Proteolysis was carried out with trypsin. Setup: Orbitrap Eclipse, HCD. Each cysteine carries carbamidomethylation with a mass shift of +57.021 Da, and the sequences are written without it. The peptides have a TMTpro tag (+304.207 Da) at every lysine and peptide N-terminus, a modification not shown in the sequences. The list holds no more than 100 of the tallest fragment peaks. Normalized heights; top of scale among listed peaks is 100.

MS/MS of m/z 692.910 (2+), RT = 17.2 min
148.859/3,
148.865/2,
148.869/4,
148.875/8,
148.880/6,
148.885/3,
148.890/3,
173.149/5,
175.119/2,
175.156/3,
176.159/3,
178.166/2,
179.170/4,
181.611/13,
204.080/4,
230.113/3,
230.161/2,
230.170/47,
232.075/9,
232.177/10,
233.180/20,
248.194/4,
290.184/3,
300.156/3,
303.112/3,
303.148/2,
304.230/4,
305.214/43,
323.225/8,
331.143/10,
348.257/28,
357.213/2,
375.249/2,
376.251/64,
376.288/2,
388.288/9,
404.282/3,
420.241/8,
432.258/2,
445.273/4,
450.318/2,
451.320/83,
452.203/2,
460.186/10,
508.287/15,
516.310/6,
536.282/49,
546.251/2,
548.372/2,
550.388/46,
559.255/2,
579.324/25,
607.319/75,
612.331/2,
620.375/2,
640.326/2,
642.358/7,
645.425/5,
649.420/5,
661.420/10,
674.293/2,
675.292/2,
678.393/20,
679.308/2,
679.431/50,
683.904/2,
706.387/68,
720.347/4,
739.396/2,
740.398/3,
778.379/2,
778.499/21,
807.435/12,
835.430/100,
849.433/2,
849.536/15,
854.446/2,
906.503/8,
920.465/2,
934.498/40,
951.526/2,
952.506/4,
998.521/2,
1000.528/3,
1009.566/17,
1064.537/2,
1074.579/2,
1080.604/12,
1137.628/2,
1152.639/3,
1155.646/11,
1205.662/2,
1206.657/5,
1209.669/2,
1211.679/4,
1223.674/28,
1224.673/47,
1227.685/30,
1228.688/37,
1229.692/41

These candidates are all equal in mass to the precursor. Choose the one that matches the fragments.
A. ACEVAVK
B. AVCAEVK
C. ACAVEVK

Best fit: C
Count the b and y ions that match: 8 for A, 8 for B and 12 for C.

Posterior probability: 99%
Peak identities: 835.430 -> b5 | 451.320 -> y1 | 607.319 -> b3 | 706.387 -> b4 | 376.251 -> b1 | 679.431 -> y3 | 536.282 -> b2 | 550.388 -> y2 | 305.214 -> intact tag | 934.498 -> b6 | 348.257 -> a1 | 579.324 -> a3 | 778.499 -> y4 | 678.393 -> a4 | 1009.566 -> y6 | 508.287 -> a2 | 849.536 -> y5 | 807.435 -> a5 | 661.420 -> y3-H2O | 331.143 -> int. CAV | 460.186 -> int. CAVE | 232.075 -> int. CA | 906.503 -> a6 | 204.080 -> int. CA-CO | 300.156 -> int. AVE | 683.904 -> p-H2O^2+